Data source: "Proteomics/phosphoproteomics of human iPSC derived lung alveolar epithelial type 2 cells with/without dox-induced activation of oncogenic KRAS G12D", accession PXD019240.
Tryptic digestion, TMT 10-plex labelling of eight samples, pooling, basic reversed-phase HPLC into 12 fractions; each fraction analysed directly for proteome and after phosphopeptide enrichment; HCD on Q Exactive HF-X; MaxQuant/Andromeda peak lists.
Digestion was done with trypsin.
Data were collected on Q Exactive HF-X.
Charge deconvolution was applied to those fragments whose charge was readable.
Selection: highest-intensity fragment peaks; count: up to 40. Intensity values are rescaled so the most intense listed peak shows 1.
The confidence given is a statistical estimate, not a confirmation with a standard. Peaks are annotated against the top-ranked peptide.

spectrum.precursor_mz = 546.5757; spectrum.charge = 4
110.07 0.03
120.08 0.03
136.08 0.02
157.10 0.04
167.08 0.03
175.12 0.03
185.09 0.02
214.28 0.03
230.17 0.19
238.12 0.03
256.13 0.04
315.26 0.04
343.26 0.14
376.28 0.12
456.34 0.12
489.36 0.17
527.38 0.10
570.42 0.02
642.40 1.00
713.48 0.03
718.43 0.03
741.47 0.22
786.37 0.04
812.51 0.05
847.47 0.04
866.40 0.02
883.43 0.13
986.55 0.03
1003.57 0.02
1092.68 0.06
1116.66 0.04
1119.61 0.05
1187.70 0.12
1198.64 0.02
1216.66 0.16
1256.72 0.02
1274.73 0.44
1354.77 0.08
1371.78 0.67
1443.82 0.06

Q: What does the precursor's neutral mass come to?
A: Taking the proton mass 1.00728 off the m/z and then multiplying by 4 gives 2182.274 Da.

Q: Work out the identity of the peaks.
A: 376.28 -> y1; 489.36 -> y2; 718.43 -> y4; 847.47 -> y5; 1003.57 -> y6; 1116.66 -> y7; 1187.70 -> y8; 1274.73 -> y9; 1371.78 -> y10; 343.26 -> b1; 456.34 -> b2; 527.38 -> b3; 642.40 -> b4; 741.47 -> b5; 812.51 -> b6; 986.55 -> y6-17; 1256.72 -> y9-18; 1354.77 -> y10-17; 315.26 -> a1; 713.48 -> a5; 157.10 -> internal-PS-28; 167.08 -> internal-PS-18; 185.09 -> internal-PS; 238.12 -> internal-APS-18; 256.13 -> internal-APS; 230.17 -> whole tag

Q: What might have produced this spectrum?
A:
#1 [+229.1629]-LIADVAPSAIRENDIK[+229.1629]: 99%

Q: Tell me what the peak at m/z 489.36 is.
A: The signal at m/z 489.36 is annotated y2: the last 2 residues (IK), charge 1+.